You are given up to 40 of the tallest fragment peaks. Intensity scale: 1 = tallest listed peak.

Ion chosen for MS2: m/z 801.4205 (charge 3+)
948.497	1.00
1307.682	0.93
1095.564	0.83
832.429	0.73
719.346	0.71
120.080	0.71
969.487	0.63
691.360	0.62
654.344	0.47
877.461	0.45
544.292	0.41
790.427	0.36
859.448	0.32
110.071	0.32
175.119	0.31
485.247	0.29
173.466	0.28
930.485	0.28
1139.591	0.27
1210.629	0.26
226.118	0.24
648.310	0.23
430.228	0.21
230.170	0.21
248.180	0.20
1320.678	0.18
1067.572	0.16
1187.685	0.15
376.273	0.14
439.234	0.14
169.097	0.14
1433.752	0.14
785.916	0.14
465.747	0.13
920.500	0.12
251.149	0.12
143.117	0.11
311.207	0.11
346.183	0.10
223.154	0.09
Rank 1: [+229.1629]-GQEFVSAFPAGIHLAATWDR
Reliability: very strong
Molecular formula: C108[13C]4H165N28[15N]O30 | Backbone bonds with an ion: 14 of 19 | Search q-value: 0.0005 | Taxon: Chaetomium thermophilum | Order taken from the database: G1-E3, A16-D19
Assigned peaks: 110.071: Imm-H | 120.080: Imm-F | 169.097: PA internal | 175.119: y1 | 223.154: IH-CO internal | 226.118: PAG internal | 230.170: intact tag | 251.149: IH internal | 485.247: y8 2+ | 544.292: b3 | 648.310: y5 | 654.344: y12 2+ | 691.360: b4 | 719.346: y6 | 785.916: b13 2+ | 790.427: b5 | 832.429: y7 | 859.448: b6-H2O | 877.461: b6 | 920.500: a7 | 930.485: b7-H2O | 948.497: b7 | 969.487: y8 | 1067.572: a8 | 1095.564: b8 | 1139.591: y10 | 1210.629: y11 | 1307.682: y12 | 1320.678: b11 | 1433.752: b12

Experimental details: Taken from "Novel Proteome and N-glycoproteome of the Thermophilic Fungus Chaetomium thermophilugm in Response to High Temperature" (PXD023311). Organism: Thermochaetoides thermophila. Sample conditions: strain: CGMCC 3.17990; material: mycelium; medium: CCM medium; time: 3 days growth; temperature: 30, 50 and 55 °C mixed in one TMT set; fraction: 16. The proteins had been digested by trypsin. The instrument in this experiment was Q Exactive Plus; ions were fragmented by HCD.